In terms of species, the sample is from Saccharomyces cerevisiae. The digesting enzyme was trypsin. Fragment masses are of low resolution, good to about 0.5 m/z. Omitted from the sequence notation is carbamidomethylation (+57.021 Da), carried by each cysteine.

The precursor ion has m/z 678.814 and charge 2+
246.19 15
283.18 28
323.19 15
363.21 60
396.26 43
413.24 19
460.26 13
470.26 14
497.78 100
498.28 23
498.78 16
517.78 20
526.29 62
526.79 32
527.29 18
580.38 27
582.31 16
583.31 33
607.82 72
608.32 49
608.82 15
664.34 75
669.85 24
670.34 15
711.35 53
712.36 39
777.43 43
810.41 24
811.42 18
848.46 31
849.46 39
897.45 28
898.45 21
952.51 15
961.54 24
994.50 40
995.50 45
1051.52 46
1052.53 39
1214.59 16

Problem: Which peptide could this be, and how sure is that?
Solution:
1. AAYGPSVEEMFR, 0.99

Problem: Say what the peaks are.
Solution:
582.31: y4
711.35: y5 +E
810.41: y6 +V
897.45: y7 +S
994.50: y8 +P
497.78: y8^2
1051.52: y9 +G
526.29: y9^2
1214.59: y10 +Y
607.82: y10^2
363.21: b4
460.26: b5 +P
669.85: prec-18^2
898.45: y7 iso1
1052.53: y9 iso1

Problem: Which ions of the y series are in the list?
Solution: y4, y5, y6, y7, y8, y9 and y10.